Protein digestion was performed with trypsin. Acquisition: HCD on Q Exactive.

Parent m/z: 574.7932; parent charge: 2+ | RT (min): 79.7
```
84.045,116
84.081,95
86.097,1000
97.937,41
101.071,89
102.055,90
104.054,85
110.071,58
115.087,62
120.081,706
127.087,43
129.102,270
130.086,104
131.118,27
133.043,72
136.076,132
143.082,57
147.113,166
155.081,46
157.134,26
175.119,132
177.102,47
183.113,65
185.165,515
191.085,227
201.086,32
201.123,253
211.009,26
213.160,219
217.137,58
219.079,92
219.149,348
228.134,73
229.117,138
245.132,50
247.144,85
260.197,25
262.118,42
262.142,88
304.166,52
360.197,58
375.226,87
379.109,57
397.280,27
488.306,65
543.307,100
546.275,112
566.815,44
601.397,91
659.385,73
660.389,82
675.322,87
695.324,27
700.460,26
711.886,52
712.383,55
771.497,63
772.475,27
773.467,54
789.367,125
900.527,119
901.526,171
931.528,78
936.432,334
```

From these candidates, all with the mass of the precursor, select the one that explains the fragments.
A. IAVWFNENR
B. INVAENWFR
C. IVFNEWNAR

Option C.

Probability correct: 90%
Peak annotations: 175.119 -> y1; 360.197 -> y3; 546.275 -> y4; 675.322 -> y5; 789.367 -> y6; 936.432 -> y7; 213.160 -> b2; 185.165 -> a2; 219.149 -> VF-CO internal; 247.144 -> VF internal; 262.118 -> FN internal; 84.045 -> immonium E-H2O; 86.097 -> immonium L/I; 102.055 -> immonium E; 120.081 -> immonium F